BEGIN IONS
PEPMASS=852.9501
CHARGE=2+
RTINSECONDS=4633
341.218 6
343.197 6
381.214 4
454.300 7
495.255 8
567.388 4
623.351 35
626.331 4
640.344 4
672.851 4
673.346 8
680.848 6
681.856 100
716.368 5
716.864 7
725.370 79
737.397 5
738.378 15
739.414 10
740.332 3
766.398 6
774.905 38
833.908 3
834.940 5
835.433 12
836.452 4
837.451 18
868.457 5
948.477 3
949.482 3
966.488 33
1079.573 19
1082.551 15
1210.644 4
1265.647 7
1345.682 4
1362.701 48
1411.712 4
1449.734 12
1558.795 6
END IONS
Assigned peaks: 681.856 (y11^2+), 725.370 (y12^2+), 1362.701 (y11), 774.905 (y13^2+), 623.351 (y5), 966.488 (y8), 1079.573 (y9), 837.451 (y7), 1082.551 (b10), 738.378 (y6), 1449.734 (y12), 739.414 (b7), 495.255 (y4), 673.346 (y11-NH3^2+), 716.864 (y12-NH3^2+), 1265.647 (y10), 343.197 (b4), 766.398 (y13-NH3^2+), 1558.795 (b14), 868.457 (b8), 716.368 (y12-H2O^2+), 672.851 (y11-H2O^2+), 1411.712 (b13), 381.214 (y3), 626.331 (b6), 1345.682 (y11-NH3), 1210.644 (b11), 949.482 (y8-H2O iso1), 948.477 (y8-H2O)
First choice: GVVSPWLEVDKNSFK
Match probability: 99%
Next best: none
Modified residues: none
Formula: C79H121N19O23
Calculated mass: 1703.8883 Da
Intensity explained: 90%
Cleavages seen: 13 of 14

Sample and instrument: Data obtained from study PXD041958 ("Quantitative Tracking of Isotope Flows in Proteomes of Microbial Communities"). The study develops a proteomic stable isotope probing method that identifies and quantifies 15N incorporation into thousands of proteins from microbial community samples. It was validated with acid mine drainage biofilm standards of known 15N enrichment and then used to follow 15N flow from established into regrowing biofilms over time. These runs are repeat injections of one dynamic SIP sample at the first time point. Experimental condition: organism: acid mine drainage microbial community; material: biofilm; time: time point 0; setting: laboratory bioreactor, 40 °C, aerobic. Enzyme used for proteolysis: trypsin. Note that the data were acquired on LTQ Orbitrap Velos with CID fragmentation.